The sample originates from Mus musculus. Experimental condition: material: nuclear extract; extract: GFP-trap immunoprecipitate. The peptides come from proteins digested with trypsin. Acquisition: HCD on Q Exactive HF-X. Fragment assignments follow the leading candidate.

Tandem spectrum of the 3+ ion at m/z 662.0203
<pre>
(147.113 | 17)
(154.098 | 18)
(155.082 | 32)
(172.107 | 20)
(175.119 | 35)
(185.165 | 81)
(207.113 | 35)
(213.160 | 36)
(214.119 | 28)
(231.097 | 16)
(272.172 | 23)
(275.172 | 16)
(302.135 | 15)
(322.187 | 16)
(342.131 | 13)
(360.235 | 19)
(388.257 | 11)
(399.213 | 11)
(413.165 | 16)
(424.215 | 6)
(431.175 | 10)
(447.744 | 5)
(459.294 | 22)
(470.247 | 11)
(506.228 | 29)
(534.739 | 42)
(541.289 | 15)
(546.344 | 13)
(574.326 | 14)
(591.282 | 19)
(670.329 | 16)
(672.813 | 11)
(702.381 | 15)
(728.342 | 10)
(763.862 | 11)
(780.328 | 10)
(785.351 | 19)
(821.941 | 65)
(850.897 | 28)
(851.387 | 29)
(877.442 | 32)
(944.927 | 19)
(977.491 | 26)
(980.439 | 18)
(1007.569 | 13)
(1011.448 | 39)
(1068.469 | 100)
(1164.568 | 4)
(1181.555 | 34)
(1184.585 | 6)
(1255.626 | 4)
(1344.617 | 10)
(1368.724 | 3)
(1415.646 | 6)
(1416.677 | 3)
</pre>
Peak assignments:
- y1, 147.113
- y2, 275.172
- y3, 388.257
- y4, 459.294
- y5, 574.326
- y6, 702.381
- y9, 977.491
- y15++, 821.941
- b2, 214.119
- b8++, 447.744
- b9, 1007.569
Suggested sequence: VNQPDRIALSSTQDALQK [99%]
Modified residues: none
Chemical formula: C83H142N26O30
Explained intensity: 20%
Bonds covered: 10 of 17
Measured neutral mass: 1983.039 Da
Residues whose order the peaks leave open: V1-N2, P4-A8, S10-T12